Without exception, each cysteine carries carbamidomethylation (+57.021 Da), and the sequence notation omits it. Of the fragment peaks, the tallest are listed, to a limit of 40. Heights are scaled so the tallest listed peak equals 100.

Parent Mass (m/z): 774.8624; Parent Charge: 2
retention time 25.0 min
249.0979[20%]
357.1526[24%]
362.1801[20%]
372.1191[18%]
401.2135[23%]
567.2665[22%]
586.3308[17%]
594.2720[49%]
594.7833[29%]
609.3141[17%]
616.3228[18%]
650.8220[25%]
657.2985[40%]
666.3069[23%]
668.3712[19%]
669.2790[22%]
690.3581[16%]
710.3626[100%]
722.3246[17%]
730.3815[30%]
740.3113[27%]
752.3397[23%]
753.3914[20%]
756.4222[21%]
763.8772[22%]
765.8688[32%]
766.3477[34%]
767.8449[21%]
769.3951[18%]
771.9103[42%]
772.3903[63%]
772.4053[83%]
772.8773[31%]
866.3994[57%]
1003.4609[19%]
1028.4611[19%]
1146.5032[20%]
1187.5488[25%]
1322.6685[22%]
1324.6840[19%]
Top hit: [Gln->pyro-Glu]-QHLPSHGSSSFPER
Match probability: 90%
Mass error: -0.9 ppm | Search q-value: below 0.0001 | Protein match: (thale cress) hypothetical protein (AT9943_LOCUS14297, A0A7G2EW36) | Residues the ladder does not order: Q1-H2, P4-S5, G7-F11, P12-R14
Fragment ions:
249.0979[20%] (b2)
357.1526[24%] (?)
362.1801[20%] (b3)
372.1191[18%] (?)
401.2135[23%] (y3)
567.2665[22%] (?)
586.3308[17%] (?)
594.2720[49%] (y11(2+))
594.7833[29%] (?)
609.3141[17%] (?)
616.3228[18%] (?)
650.8220[25%] (y12(2+))
657.2985[40%] (?)
666.3069[23%] (b6-NH3)
668.3712[19%] (?)
669.2790[22%] (?)
690.3581[16%] (?)
710.3626[100%] (?)
722.3246[17%] (b7-H2O)
730.3815[30%] (?)
740.3113[27%] (?)
752.3397[23%] (?)
753.3914[20%] (?)
756.4222[21%] (?)
763.8772[22%] (?)
765.8688[32%] (prec-H2O(2+))
766.3477[34%] (prec-NH3(2+))
767.8449[21%] (?)
769.3951[18%] (?)
771.9103[42%] (?)
772.3903[63%] (?)
772.4053[83%] (?)
772.8773[31%] (?)
866.3994[57%] (y8)
1003.4609[19%] (y9)
1028.4611[19%] (?)
1146.5032[20%] (?)
1187.5488[25%] (y11)
1322.6685[22%] (?)
1324.6840[19%] (?)

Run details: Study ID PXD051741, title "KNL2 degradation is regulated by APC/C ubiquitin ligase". The sample analysed here came from Arabidopsis thaliana. Conditions of this sample: extract: IgG bead affinity purification, in-gel tryptic digest. For digestion, trypsin was used. Instrument used: maXis.